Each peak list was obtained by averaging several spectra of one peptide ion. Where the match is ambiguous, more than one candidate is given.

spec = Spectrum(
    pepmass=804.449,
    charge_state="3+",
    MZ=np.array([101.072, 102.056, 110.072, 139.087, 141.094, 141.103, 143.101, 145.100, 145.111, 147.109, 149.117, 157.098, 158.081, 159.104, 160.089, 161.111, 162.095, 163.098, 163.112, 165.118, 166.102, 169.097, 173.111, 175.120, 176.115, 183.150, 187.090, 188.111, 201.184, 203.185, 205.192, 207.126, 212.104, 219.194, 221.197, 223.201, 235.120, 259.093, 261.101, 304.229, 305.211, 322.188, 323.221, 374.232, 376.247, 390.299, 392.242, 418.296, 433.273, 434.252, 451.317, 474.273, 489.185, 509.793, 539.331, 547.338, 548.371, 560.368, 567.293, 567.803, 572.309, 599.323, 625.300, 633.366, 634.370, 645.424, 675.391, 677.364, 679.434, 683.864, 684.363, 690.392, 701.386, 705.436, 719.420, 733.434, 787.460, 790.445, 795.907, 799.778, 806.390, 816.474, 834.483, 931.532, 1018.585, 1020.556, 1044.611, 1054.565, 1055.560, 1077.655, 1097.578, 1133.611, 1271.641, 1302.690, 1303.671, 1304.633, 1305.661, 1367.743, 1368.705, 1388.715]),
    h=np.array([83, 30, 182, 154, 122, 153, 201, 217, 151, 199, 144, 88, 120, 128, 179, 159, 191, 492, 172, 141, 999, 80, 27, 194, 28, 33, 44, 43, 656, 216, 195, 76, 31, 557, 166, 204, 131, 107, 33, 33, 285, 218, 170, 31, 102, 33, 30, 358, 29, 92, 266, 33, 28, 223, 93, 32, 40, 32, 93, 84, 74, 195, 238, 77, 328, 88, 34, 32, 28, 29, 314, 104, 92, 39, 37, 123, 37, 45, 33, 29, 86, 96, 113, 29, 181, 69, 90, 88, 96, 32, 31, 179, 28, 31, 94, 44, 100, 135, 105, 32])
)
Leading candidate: [iTRAQ8plex]-ITDVTPIPHN[Deamidated]GC[Carbamidomethyl]RPPK[iTRAQ8plex]
P(correct): 99%
Modifications: an iTRAQ 8-plex tag on the N-terminus, deamidation on N10, carbamidomethylation on C12 and an iTRAQ 8-plex tag on K16
Molecular formula: C92[13C]14H175N29[15N]2O30S
Matched intensity: 27%
Source protein: Small ribosomal subunit protein uS11 (rpsK, P0A7R9)
Residues: 110-125
Residues the ladder does not order: T2-D3, P8-H9, G11-R13
Labelled peaks:
110.072,Imm-H
305.211,tag ion
323.221,y3++
390.299,a1
418.296,b1
451.317,y1
489.185,N[Deamidated]GC[Carbamidomethyl]R internal
509.793,y6++
548.371,y2
567.293,y7++
567.803,y7++ iso1
634.370,b3
645.424,y3
684.363,y9++
705.436,a4
733.434,b4
816.474,b5-H2O
834.483,b5
931.532,b6
1018.585,y6
1044.611,b7
1133.611,y7
1367.743,y9

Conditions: Organism of origin: Escherichia coli. MS2 fragmentation method: HCD.